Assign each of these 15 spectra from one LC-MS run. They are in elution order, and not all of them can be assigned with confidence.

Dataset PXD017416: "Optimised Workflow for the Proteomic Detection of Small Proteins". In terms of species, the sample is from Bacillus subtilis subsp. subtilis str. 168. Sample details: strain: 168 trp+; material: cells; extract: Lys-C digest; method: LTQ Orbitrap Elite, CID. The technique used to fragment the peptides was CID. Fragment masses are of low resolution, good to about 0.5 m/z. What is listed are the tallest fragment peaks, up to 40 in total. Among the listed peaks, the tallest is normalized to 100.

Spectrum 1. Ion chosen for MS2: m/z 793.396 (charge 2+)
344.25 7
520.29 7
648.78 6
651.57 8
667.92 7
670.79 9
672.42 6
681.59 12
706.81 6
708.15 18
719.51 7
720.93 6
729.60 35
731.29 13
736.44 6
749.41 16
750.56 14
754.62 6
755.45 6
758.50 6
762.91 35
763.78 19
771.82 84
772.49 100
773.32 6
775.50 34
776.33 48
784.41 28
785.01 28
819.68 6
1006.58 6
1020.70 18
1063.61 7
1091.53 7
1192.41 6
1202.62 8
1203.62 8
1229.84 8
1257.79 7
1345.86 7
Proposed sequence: unidentified

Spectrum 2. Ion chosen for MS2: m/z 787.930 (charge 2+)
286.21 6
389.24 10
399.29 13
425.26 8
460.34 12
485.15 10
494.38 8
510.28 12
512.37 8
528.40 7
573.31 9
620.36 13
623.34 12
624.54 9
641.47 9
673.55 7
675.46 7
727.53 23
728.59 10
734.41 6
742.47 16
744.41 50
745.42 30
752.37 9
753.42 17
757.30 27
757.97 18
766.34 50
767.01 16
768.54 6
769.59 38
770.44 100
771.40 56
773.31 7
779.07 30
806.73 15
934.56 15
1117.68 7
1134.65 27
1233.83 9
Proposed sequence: QNVVSLQSVQK(carb)SSK
Probability: 35%
Lower-ranked matches: none in contention
Annotated peaks:
286.21 6 unknown
389.24 10 unknown
399.29 13 unknown
425.26 8 unknown
460.34 12 unknown
485.15 10 unknown
494.38 8 unknown
510.28 12 b5-18
512.37 8 unknown
528.40 7 b5
573.31 9 unknown
620.36 13 y5
623.34 12 b6-18
624.54 9 unknown
641.47 9 b6
673.55 7 unknown
675.46 7 unknown
727.53 23 unknown
728.59 10 unknown
734.41 6 unknown
742.47 16 unknown
744.41 50 unknown
745.42 30 unknown
752.37 9 b7-17
753.42 17 unknown
757.30 27 unknown
757.97 18 unknown
766.34 50 unknown
767.01 16 unknown
768.54 6 unknown
769.59 38 b7
770.44 100 unknown
771.40 56 unknown
773.31 7 unknown
779.07 30 parent-18^2
806.73 15 unknown
934.56 15 y8
1117.68 7 y10-17
1134.65 27 y10
1233.83 9 y11

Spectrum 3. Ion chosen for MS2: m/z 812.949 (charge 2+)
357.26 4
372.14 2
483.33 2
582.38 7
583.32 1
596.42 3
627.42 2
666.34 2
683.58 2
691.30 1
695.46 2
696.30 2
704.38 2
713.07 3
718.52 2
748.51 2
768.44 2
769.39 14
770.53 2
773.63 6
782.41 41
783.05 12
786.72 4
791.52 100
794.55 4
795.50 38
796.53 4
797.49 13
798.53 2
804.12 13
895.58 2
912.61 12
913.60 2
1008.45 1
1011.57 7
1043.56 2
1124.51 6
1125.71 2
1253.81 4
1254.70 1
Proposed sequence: (carb)-EAKELVDNTPKPLK
Probability: 55%
Lower-ranked matches: EAK(carb)ELVDNTPKPLK (15%)
The site of the modification is ambiguous.
Annotated peaks under the best match:
357.26 4 y3
372.14 2 b3
483.33 2 b4-18
582.38 7 y5
583.32 1 y5+i
596.42 3 b5-18
627.42 2 unknown
666.34 2 unknown
683.58 2 unknown
691.30 1 unknown
695.46 2 unknown
696.30 2 unknown
704.38 2 unknown
713.07 3 unknown
718.52 2 unknown
748.51 2 unknown
768.44 2 unknown
769.39 14 unknown
770.53 2 unknown
773.63 6 unknown
782.41 41 unknown
783.05 12 unknown
786.72 4 unknown
791.52 100 unknown
794.55 4 unknown
795.50 38 unknown
796.53 4 unknown
797.49 13 y7
798.53 2 y7+i
804.12 13 parent-18^2
895.58 2 unknown
912.61 12 y8
913.60 2 y8+i
1008.45 1 unknown
1011.57 7 y9
1043.56 2 unknown
1124.51 6 y10
1125.71 2 y10+i
1253.81 4 y11
1254.70 1 y11+i

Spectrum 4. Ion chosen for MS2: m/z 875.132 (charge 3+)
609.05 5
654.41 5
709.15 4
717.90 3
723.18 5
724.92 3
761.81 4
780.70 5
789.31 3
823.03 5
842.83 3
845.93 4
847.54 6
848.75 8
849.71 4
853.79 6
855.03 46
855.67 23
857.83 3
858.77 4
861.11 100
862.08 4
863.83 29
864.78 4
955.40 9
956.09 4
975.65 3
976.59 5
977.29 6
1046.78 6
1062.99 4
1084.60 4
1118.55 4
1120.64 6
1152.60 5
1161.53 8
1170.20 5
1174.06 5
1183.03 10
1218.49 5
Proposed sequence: ELVDNTPKPLK(carb)EGIAKEEAEELK
Probability: 25%
Lower-ranked matches: (carb)-ELVDNTPKPLKEGIAKEEAEELK (5%)
The site of the modification is ambiguous.
Annotated peaks under the best match:
609.05 5 y11^2
654.41 5 b6-18
709.15 4 unknown
717.90 3 unknown
723.18 5 unknown
724.92 3 unknown
761.81 4 unknown
780.70 5 unknown
789.31 3 unknown
823.03 5 unknown
842.83 3 unknown
845.93 4 unknown
847.54 6 y7
848.75 8 unknown
849.71 4 unknown
853.79 6 unknown
855.03 46 y15-18^2
855.67 23 unknown
857.83 3 unknown
858.77 4 unknown
861.11 100 unknown
862.08 4 unknown
863.83 29 y15^2
864.78 4 unknown
955.40 9 unknown
956.09 4 unknown
975.65 3 unknown
976.59 5 unknown
977.29 6 unknown
1046.78 6 unknown
1062.99 4 unknown
1084.60 4 unknown
1118.55 4 unknown
1120.64 6 unknown
1152.60 5 unknown
1161.53 8 unknown
1170.20 5 unknown
1174.06 5 unknown
1183.03 10 b21^2
1218.49 5 unknown

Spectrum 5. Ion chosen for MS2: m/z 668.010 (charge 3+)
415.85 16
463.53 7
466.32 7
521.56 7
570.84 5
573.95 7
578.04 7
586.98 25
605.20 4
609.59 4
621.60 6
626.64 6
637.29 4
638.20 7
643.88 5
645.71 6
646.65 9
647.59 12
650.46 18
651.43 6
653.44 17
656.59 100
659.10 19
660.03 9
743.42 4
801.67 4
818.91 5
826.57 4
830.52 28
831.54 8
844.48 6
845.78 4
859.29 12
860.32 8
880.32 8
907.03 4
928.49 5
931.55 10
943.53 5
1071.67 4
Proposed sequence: (carb)-KVDEEVTVQTPGGEMLVK
Probability: 30%
Lower-ranked matches: K(carb)VDEEVTVQTPGGEMLVK (5%)
The site of the modification is ambiguous.
Annotated peaks under the best match:
415.85 16 y8^2
463.53 7 unknown
466.32 7 y9^2
521.56 7 unknown
570.84 5 unknown
573.95 7 unknown
578.04 7 unknown
586.98 25 b10^2
605.20 4 unknown
609.59 4 unknown
621.60 6 unknown
626.64 6 unknown
637.29 4 unknown
638.20 7 unknown
643.88 5 unknown
645.71 6 unknown
646.65 9 unknown
647.59 12 unknown
650.46 18 unknown
651.43 6 unknown
653.44 17 unknown
656.59 100 unknown
659.10 19 unknown
660.03 9 unknown
743.42 4 b6
801.67 4 unknown
818.91 5 unknown
826.57 4 unknown
830.52 28 y8
831.54 8 y8+i
844.48 6 b7
845.78 4 unknown
859.29 12 unknown
860.32 8 unknown
880.32 8 unknown
907.03 4 unknown
928.49 5 b17^2
931.55 10 y9
943.53 5 b8
1071.67 4 b9

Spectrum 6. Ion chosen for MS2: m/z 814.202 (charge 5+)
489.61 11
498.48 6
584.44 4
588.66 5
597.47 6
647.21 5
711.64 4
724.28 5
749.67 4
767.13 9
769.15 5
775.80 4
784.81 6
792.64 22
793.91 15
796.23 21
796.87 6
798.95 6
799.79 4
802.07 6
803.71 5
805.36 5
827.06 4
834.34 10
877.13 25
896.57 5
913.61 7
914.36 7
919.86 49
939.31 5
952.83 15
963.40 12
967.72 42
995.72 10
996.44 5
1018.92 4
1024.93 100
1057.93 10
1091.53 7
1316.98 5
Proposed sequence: SLLRNPNTVSEVQELSESRFQPVYEQSGLSHDYEK at M+1
Probability: 80%
Lower-ranked matches: none in contention
Annotated peaks:
489.61 11 unknown
498.48 6 b9^2
584.44 4 b5
588.66 5 unknown
597.47 6 unknown
647.21 5 unknown
711.64 4 unknown
724.28 5 unknown
749.67 4 unknown
767.13 9 y19^3
769.15 5 unknown
775.80 4 unknown
784.81 6 unknown
792.64 22 unknown
793.91 15 unknown
796.23 21 y20^3
796.87 6 unknown
798.95 6 unknown
799.79 4 unknown
802.07 6 unknown
803.71 5 unknown
805.36 5 unknown
827.06 4 unknown
834.34 10 unknown
877.13 25 y22^3
896.57 5 b8
913.61 7 unknown
914.36 7 unknown
919.86 49 y23^3
939.31 5 unknown
952.83 15 y24^3
963.40 12 unknown
967.72 42 unknown
995.72 10 b9 or y25^3
996.44 5 unknown
1018.92 4 unknown
1024.93 100 y26^3
1057.93 10 y27^3
1091.53 7 unknown
1316.98 5 unknown

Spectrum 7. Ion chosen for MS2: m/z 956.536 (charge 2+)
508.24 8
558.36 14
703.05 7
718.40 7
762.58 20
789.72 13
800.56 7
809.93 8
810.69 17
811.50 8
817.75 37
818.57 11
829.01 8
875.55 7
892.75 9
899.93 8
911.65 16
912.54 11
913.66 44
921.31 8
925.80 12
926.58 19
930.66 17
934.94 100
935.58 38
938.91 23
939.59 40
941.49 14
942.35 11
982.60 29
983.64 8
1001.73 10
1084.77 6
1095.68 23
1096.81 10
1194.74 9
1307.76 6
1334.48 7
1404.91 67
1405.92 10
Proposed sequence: (carb)-LVDHPLVIATPHLGASTK
Probability: 60%
Lower-ranked matches: none in contention
Annotated peaks:
508.24 8 b4
558.36 14 y6-18
703.05 7 y14^2
718.40 7 b6
762.58 20 y15-18^2
789.72 13 b15^2 or a7
800.56 7 b7-17
809.93 8 unknown
810.69 17 y8
811.50 8 y8+i
817.75 37 b7
818.57 11 b7+i
829.01 8 y16^2
875.55 7 unknown
892.75 9 unknown
899.93 8 unknown
911.65 16 y9
912.54 11 y9+i
913.66 44 unknown
921.31 8 unknown
925.80 12 unknown
926.58 19 unknown
930.66 17 b8
934.94 100 unknown
935.58 38 unknown
938.91 23 unknown
939.59 40 unknown
941.49 14 unknown
942.35 11 unknown
982.60 29 y10
983.64 8 unknown
1001.73 10 b9
1084.77 6 b10-18
1095.68 23 y11
1096.81 10 y11+i
1194.74 9 y12
1307.76 6 y13
1334.48 7 unknown
1404.91 67 y14
1405.92 10 y14+i

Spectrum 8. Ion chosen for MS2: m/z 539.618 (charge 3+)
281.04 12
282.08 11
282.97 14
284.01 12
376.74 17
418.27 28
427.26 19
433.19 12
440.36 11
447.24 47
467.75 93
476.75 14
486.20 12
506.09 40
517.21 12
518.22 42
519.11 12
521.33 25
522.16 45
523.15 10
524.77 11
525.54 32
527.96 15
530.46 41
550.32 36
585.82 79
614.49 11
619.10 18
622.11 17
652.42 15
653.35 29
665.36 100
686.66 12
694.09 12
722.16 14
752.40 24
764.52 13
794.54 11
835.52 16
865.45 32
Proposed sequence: (carb)-RPDQLVTVFAGQDK
Probability: 65%
Lower-ranked matches: none in contention
Annotated peaks:
281.04 12 unknown
282.08 11 unknown
282.97 14 unknown
284.01 12 unknown
376.74 17 b6^2
418.27 28 b7-18^2
427.26 19 b7^2
433.19 12 y8^2
440.36 11 unknown
447.24 47 y4
467.75 93 b8-18^2
476.75 14 b8^2
486.20 12 unknown
506.09 40 unknown
517.21 12 unknown
518.22 42 y5
519.11 12 y5+i
521.33 25 unknown
522.16 45 unknown
523.15 10 unknown
524.77 11 unknown
525.54 32 unknown
527.96 15 unknown
530.46 41 unknown
550.32 36 b9^2
585.82 79 b10^2
614.49 11 b11^2
619.10 18 unknown
622.11 17 unknown
652.42 15 unknown
653.35 29 b5
665.36 100 y6
686.66 12 unknown
694.09 12 unknown
722.16 14 unknown
752.40 24 b6
764.52 13 y7
794.54 11 unknown
835.52 16 unknown
865.45 32 y8

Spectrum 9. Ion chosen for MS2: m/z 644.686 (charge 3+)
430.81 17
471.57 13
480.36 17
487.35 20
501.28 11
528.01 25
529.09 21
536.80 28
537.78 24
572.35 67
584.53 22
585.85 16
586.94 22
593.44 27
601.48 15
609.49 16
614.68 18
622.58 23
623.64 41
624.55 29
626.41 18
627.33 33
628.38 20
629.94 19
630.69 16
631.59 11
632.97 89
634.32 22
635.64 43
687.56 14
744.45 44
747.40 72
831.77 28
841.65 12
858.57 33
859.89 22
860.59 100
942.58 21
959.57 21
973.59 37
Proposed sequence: (carb)-GKYELLLLTNGDPSLQK
Probability: 55%
Lower-ranked matches: GK(carb)YELLLLTNGDPSLQK (15%)
The site of the modification is ambiguous.
Annotated peaks under the best match:
430.81 17 b7^2
471.57 13 unknown
480.36 17 y9^2
487.35 20 b8^2
501.28 11 unknown
528.01 25 unknown
529.09 21 unknown
536.80 28 y10^2
537.78 24 unknown
572.35 67 y5
584.53 22 unknown
585.85 16 b10-18^2
586.94 22 unknown
593.44 27 y11^2
601.48 15 unknown
609.49 16 unknown
614.68 18 unknown
622.58 23 unknown
623.64 41 b11^2
624.55 29 unknown
626.41 18 unknown
627.33 33 unknown
628.38 20 unknown
629.94 19 unknown
630.69 16 unknown
631.59 11 unknown
632.97 89 unknown
634.32 22 b5
635.64 43 unknown
687.56 14 unknown
744.45 44 y7
747.40 72 b6
831.77 28 unknown
841.65 12 unknown
858.57 33 y8
859.89 22 unknown
860.59 100 b7
942.58 21 unknown
959.57 21 y9
973.59 37 b8

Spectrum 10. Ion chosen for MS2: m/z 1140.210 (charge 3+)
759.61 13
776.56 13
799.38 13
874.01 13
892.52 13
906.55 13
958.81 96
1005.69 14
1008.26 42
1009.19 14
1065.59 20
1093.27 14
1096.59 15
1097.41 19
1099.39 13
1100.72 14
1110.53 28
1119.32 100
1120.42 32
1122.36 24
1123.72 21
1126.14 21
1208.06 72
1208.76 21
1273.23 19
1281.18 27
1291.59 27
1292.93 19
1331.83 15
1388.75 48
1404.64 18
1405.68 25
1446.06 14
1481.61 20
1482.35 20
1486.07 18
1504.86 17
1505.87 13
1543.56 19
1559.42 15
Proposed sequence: (cam)-SAIANAEHNYEMDANNLVISQAFVDEGPTLK
Probability: 20%
Lower-ranked matches: SAIANAEH(cam)NYEMDANNLVISQAFVDEGPTLK (10%)
The site of the modification is ambiguous.
Annotated peaks under the best match:
759.61 13 unknown
776.56 13 unknown
799.38 13 unknown
874.01 13 unknown
892.52 13 unknown
906.55 13 unknown
958.81 96 y18^2 or b17^2
1005.69 14 y9
1008.26 42 b18^2
1009.19 14 unknown
1065.59 20 unknown
1093.27 14 unknown
1096.59 15 unknown
1097.41 19 unknown
1099.39 13 unknown
1100.72 14 unknown
1110.53 28 b10-18
1119.32 100 unknown
1120.42 32 unknown
1122.36 24 unknown
1123.72 21 unknown
1126.14 21 unknown
1208.06 72 unknown
1208.76 21 unknown
1273.23 19 unknown
1281.18 27 b23^2
1291.59 27 y12
1292.93 19 unknown
1331.83 15 unknown
1388.75 48 unknown
1404.64 18 y13
1405.68 25 unknown
1446.06 14 unknown
1481.61 20 b27^2
1482.35 20 unknown
1486.07 18 unknown
1504.86 17 unknown
1505.87 13 unknown
1543.56 19 unknown
1559.42 15 unknown

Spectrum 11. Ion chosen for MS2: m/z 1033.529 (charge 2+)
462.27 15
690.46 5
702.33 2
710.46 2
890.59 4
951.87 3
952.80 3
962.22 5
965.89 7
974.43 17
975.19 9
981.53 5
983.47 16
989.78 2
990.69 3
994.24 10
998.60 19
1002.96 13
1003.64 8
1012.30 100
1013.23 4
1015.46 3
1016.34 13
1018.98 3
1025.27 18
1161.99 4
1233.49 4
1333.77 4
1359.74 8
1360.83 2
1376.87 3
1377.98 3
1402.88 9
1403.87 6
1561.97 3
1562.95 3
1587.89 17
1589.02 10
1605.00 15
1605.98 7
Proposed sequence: (carb)-FSALGQPIYRAEVEWRT
Probability: 35%
Lower-ranked matches: none in contention
Annotated peaks:
462.27 15 y3 or b4
690.46 5 y5
702.33 2 unknown
710.46 2 y11^2
890.59 4 y7
951.87 3 unknown
952.80 3 unknown
962.22 5 unknown
965.89 7 unknown
974.43 17 b16^2
975.19 9 unknown
981.53 5 unknown
983.47 16 unknown
989.78 2 unknown
990.69 3 unknown
994.24 10 unknown
998.60 19 unknown
1002.96 13 unknown
1003.64 8 b9-17
1012.30 100 unknown
1013.23 4 unknown
1015.46 3 unknown
1016.34 13 unknown
1018.98 3 unknown
1025.27 18 unknown
1161.99 4 unknown
1233.49 4 unknown
1333.77 4 unknown
1359.74 8 b12-17
1360.83 2 b12-17+i
1376.87 3 b12
1377.98 3 b12+i
1402.88 9 y11-17
1403.87 6 y11-17+i
1561.97 3 unknown
1562.95 3 unknown
1587.89 17 b14-17 or y13-17
1589.02 10 unknown
1605.00 15 y13 or b14
1605.98 7 unknown

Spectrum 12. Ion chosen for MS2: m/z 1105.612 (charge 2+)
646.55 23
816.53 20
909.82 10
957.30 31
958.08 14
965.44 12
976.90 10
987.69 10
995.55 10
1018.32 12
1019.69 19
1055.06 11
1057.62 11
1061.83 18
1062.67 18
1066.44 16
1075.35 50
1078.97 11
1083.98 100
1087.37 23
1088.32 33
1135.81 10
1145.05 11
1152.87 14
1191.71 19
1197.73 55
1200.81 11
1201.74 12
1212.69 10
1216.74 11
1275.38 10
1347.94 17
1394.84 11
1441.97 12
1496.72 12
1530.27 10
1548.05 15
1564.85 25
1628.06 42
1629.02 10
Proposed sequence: DAVAIIGANSTPLK(carb)GLPASLMK
Probability: 40%
Lower-ranked matches: none in contention
Annotated peaks:
646.55 23 y6
816.53 20 y8
909.82 10 unknown
957.30 31 unknown
958.08 14 unknown
965.44 12 unknown
976.90 10 unknown
987.69 10 y9
995.55 10 b11-18
1018.32 12 unknown
1019.69 19 unknown
1055.06 11 unknown
1057.62 11 unknown
1061.83 18 unknown
1062.67 18 unknown
1066.44 16 unknown
1075.35 50 unknown
1078.97 11 unknown
1083.98 100 unknown
1087.37 23 unknown
1088.32 33 unknown
1135.81 10 unknown
1145.05 11 unknown
1152.87 14 unknown
1191.71 19 unknown
1197.73 55 y11
1200.81 11 unknown
1201.74 12 unknown
1212.69 10 unknown
1216.74 11 unknown
1275.38 10 unknown
1347.94 17 unknown
1394.84 11 b14
1441.97 12 unknown
1496.72 12 unknown
1530.27 10 unknown
1548.05 15 unknown
1564.85 25 b16
1628.06 42 y16
1629.02 10 y16+i

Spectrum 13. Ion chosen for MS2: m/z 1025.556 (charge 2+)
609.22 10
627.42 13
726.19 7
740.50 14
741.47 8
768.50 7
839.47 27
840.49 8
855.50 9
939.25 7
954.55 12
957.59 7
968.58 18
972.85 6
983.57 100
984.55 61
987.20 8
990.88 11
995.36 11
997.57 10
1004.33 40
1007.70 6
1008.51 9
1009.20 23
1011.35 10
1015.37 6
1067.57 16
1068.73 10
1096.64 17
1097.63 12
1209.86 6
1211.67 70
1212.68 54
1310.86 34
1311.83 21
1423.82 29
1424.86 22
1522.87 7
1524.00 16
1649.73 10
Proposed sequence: ELADVVLVDIPQLE(cam)NPTK
Probability: 35%
Lower-ranked matches: none in contention
Annotated peaks:
609.22 10 b6-18
627.42 13 b6
726.19 7 unknown
740.50 14 b7
741.47 8 unknown
768.50 7 unknown
839.47 27 b8
840.49 8 b8+i
855.50 9 unknown
939.25 7 unknown
954.55 12 b9
957.59 7 unknown
968.58 18 unknown
972.85 6 unknown
983.57 100 y8
984.55 61 y8+i
987.20 8 unknown
990.88 11 unknown
995.36 11 unknown
997.57 10 unknown
1004.33 40 unknown
1007.70 6 unknown
1008.51 9 unknown
1009.20 23 unknown
1011.35 10 unknown
1015.37 6 unknown
1067.57 16 b10
1068.73 10 b10+i
1096.64 17 y9
1097.63 12 y9+i
1209.86 6 unknown
1211.67 70 y10
1212.68 54 y10+i
1310.86 34 y11
1311.83 21 y11+i
1423.82 29 y12
1424.86 22 y12+i
1522.87 7 y13
1524.00 16 unknown
1649.73 10 unknown

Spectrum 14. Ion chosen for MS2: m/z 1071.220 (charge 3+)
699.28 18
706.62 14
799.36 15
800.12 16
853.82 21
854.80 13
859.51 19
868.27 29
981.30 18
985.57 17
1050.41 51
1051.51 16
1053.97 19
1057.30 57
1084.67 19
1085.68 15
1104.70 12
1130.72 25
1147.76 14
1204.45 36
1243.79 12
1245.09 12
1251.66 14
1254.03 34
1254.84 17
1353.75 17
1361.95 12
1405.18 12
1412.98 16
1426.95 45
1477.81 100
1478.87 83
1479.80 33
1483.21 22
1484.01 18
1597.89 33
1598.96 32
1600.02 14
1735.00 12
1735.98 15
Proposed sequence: (carb)-MRALAIGGTAVGTGINAHPEFGELVSEEITK
Probability: 30%
Lower-ranked matches: none in contention
Annotated peaks:
699.28 18 unknown
706.62 14 unknown
799.36 15 b17^2
800.12 16 unknown
853.82 21 unknown
854.80 13 unknown
859.51 19 unknown
868.27 29 b18^2
981.30 18 b20^2
985.57 17 b10 or y18^2
1050.41 51 unknown
1051.51 16 unknown
1053.97 19 unknown
1057.30 57 unknown
1084.67 19 b11
1085.68 15 b11+i
1104.70 12 y10
1130.72 25 unknown
1147.76 14 b23^2
1204.45 36 b24^2
1243.79 12 unknown
1245.09 12 unknown
1251.66 14 y11
1254.03 34 b25^2
1254.84 17 unknown
1353.75 17 unknown
1361.95 12 b27^2
1405.18 12 unknown
1412.98 16 unknown
1426.95 45 unknown
1477.81 100 y13
1478.87 83 y13+i
1479.80 33 unknown
1483.21 22 b29^2
1484.01 18 unknown
1597.89 33 b17
1598.96 32 b17+i
1600.02 14 unknown
1735.00 12 b18
1735.98 15 b18+i

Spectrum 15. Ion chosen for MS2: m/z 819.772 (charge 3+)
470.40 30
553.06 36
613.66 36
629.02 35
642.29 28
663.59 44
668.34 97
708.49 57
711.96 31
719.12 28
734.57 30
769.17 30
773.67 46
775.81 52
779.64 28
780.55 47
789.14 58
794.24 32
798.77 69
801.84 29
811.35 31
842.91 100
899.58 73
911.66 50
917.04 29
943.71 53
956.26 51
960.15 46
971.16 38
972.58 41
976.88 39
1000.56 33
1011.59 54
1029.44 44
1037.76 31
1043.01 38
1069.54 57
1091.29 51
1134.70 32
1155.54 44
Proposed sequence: (carb)-MPIEELVKTAEMVVAIIEEAAK
Probability: 35%
Lower-ranked matches: none in contention
Annotated peaks:
470.40 30 unknown
553.06 36 unknown
613.66 36 unknown
629.02 35 unknown
642.29 28 unknown
663.59 44 unknown
668.34 97 unknown
708.49 57 b12^2
711.96 31 unknown
719.12 28 unknown
734.57 30 unknown
769.17 30 unknown
773.67 46 y7
775.81 52 unknown
779.64 28 unknown
780.55 47 unknown
789.14 58 unknown
794.24 32 unknown
798.77 69 unknown
801.84 29 y15^2
811.35 31 unknown
842.91 100 unknown
899.58 73 b16^2
911.66 50 unknown
917.04 29 unknown
943.71 53 y9
956.26 51 b17^2
960.15 46 unknown
971.16 38 unknown
972.58 41 y18^2
976.88 39 unknown
1000.56 33 unknown
1011.59 54 unknown
1029.44 44 unknown
1037.76 31 unknown
1043.01 38 y10
1069.54 57 unknown
1091.29 51 unknown
1134.70 32 unknown
1155.54 44 unknown